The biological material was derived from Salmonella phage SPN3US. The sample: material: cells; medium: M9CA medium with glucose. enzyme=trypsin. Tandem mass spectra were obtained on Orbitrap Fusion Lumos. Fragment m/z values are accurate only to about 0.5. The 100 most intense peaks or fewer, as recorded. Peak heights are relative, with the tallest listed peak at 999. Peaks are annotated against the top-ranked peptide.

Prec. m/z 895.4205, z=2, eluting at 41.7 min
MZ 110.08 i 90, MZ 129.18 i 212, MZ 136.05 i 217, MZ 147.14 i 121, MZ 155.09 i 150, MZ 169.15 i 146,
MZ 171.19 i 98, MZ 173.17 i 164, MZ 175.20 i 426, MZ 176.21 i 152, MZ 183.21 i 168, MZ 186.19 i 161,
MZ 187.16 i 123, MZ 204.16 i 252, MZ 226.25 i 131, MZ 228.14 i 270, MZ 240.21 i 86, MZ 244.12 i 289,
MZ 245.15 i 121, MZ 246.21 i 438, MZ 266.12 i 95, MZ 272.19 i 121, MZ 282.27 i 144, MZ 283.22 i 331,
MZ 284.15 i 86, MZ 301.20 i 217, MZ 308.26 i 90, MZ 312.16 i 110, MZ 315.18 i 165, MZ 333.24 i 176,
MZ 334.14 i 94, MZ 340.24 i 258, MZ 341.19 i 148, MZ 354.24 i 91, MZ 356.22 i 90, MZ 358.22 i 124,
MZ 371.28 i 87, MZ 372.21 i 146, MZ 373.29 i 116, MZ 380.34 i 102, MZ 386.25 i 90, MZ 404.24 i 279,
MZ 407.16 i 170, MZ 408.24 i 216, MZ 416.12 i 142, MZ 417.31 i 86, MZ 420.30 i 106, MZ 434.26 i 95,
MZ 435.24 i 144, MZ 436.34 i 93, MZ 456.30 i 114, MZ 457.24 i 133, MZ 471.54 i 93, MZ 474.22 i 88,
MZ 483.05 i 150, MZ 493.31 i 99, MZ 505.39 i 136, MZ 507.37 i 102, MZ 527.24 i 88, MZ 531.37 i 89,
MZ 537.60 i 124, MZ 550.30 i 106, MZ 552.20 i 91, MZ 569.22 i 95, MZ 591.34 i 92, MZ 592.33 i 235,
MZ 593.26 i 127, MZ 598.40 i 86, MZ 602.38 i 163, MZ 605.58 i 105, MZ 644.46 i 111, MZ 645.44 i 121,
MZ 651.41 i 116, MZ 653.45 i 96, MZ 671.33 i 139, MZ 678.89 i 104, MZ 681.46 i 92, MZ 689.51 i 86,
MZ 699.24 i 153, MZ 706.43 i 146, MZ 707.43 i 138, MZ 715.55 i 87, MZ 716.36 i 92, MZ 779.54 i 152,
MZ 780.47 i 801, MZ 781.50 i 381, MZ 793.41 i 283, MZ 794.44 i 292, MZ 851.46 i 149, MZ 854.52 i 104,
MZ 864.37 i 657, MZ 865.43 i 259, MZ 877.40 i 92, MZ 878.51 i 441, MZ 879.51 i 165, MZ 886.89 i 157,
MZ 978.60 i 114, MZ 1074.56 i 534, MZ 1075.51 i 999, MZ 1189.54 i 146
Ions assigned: 147.14 y1, 204.16 y2, 333.24 y3, 404.24 y4, 505.39 y5, 592.33 y6, 706.43 y7, 793.41 y8, 864.37 y9, 1074.56 y11, 678.89 y14²⁺, 246.21 b3, 434.26 b5, 531.37 b6, 602.38 b7, 716.36 b8, 186.19 y2-H2O, 315.18 y3-H2O, 386.25 y4-H2O, 171.19 b2-H2O, 228.14 b3-H2O, 416.12 b5-H2O, 699.24 b8-NH3, 865.43 y9 M+1
Best match: TSGMGPANPIASNSTAEGK
ID confidence: very strong, 99%
Modified residues: none | Formula: C72H120N22O29S | Calculated mass: 1788.8312 Da | Error: -2.7 ppm | Share of listed intensity explained: 29% | Neutral mass: 1788.826 Da